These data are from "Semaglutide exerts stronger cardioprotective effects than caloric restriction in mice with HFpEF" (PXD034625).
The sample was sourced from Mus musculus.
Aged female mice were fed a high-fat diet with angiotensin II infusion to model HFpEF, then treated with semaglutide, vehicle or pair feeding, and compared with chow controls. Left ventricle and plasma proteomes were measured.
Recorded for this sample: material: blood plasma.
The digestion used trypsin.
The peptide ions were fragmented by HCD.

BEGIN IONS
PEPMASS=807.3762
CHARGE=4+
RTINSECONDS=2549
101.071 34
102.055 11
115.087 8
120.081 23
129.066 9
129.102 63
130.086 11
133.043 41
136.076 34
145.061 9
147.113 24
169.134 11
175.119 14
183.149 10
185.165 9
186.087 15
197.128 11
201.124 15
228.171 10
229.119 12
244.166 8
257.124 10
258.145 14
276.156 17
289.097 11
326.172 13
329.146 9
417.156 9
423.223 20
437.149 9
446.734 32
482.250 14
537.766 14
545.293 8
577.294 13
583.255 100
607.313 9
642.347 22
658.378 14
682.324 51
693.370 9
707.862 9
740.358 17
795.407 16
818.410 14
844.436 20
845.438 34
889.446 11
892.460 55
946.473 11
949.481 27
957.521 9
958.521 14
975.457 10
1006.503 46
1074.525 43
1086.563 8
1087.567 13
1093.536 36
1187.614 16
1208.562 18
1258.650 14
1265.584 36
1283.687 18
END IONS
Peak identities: y4 (583.255) | y1-18 (129.102) | y7 (892.460) | y5 (682.324) | y9 (1006.503) | b10 (1074.525) | immonium C(cam) (133.043) | y12 (1265.584) | y10 (1093.536) | immonium Q (101.071) | y7(2+) (446.734) | y8 (949.481) | y1 (147.113) | immonium F (120.081) | y3 (423.223) | y11 (1208.562) | y2 (276.156) | y6 (795.407) | b11 (1187.614) | int. GQ (186.087) | b6 (658.378) | b10(2+) (537.766) | y2-18 (258.145) | b12 (1258.650) | b7 (818.410) | int. C[Carbamidomethyl]Q (289.097) | y1-17 (130.086) | b8 (889.446) | immonium E (102.055) | b9 (946.473) | b2 (228.171) | int. AGQ (257.124) | int. GGVD (329.146) | int. SG (145.061) | int. C[Carbamidomethyl]AGQ (417.156) | int. AG (129.066) | int. C[Carbamidomethyl]FE (437.149) | b5 (545.293)
Best candidate: VKSTELC[Carbamidomethyl]AGQLAGGVDSC[Carbamidomethyl]QGDSGGPLVC[Carbamidomethyl]FEK 99%
PTMs: carbamidomethylation on C7, carbamidomethylation on C18 and carbamidomethylation on C28; Chemical formula: C133H216N38O49S3; Calculated mass: 3225.4740 Da; Precursor error: +0.5 ppm; Matched intensity: 71%; Order not fixed by the main ion series: V1-K2, S3-E5, G13-Q19